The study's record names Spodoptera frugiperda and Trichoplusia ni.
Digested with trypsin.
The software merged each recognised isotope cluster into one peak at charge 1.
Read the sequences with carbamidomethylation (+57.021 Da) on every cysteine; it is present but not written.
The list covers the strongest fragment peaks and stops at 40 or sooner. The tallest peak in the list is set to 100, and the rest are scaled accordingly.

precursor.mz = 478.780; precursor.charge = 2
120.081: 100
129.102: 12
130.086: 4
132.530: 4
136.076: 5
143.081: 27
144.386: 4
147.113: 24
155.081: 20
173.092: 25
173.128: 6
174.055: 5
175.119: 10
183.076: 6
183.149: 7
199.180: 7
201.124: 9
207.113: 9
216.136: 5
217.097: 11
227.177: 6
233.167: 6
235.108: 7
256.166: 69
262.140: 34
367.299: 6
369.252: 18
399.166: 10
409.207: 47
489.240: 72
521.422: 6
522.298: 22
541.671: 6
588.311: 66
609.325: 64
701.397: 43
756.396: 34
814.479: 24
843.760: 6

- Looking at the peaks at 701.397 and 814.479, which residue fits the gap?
  The peaks are 113.082 apart, matching leucine or isoleucine (L/I) with residue mass 113.084.

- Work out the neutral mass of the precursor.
  The calculation (m/z − 1.00728) × 2 returns 955.545 Da.

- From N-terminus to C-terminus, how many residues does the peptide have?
  Residues: 9.

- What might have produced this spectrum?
  [Carbamyl]-VLLVGGAER, probability 85%

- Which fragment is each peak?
  - b1, 143.081
- y1, 175.119
- b2, 256.166
- b3, 369.252
- y5, 489.240
- y6, 588.311
- y7, 701.397
- y8, 814.479

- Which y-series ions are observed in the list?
  y1, y5, y6, y7 and y8.

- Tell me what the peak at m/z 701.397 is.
  The peak at m/z 701.397 belongs to y7, i.e. the last 7 residues (LVGGAER), charge 1+.

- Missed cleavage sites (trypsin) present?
  No, none.

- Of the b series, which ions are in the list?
  b1, b2 and b3.